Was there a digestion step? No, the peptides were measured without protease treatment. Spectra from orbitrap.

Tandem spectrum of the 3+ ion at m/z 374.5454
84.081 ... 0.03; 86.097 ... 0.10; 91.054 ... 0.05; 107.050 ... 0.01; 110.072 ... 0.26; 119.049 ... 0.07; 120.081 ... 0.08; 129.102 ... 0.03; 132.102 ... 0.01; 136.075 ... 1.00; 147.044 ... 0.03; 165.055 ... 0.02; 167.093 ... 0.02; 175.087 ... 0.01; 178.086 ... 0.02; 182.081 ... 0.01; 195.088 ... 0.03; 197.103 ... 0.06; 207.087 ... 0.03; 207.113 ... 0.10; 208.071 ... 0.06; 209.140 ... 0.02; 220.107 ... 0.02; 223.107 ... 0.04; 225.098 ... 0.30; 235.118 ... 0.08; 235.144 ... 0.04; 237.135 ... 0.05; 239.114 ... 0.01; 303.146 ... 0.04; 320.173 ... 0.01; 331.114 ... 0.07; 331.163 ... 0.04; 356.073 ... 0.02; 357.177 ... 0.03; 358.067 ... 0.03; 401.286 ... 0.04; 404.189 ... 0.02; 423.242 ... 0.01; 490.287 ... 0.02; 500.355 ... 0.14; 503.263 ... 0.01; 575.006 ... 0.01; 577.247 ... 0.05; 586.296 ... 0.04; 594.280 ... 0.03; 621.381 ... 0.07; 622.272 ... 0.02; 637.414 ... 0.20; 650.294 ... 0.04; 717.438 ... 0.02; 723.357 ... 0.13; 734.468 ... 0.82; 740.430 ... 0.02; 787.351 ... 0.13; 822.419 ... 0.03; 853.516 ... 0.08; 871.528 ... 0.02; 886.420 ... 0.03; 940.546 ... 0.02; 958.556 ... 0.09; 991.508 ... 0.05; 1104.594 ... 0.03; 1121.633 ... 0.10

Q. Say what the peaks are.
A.
immonium Y 136.08
y6 734.47
SH internal 225.10
immonium H 110.07
y5 637.41
y4 500.36
immonium L/I 86.10
y8 958.56
HP internal 235.12
SH-CO internal 197.10
HV internal 237.14
a2 223.11
y3 401.29
SH-H2O internal 207.09
a5 594.28
b5 622.27
y7 871.53
PHVR internal 490.29
y8-H2O 940.55
HV-CO internal 209.14
y6-NH3 717.44
y1 132.10

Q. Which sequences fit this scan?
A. YSHPHVRLL [99%]

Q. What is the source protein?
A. Midasin (MDN1, Q9NU22), residues 3288 to 3296.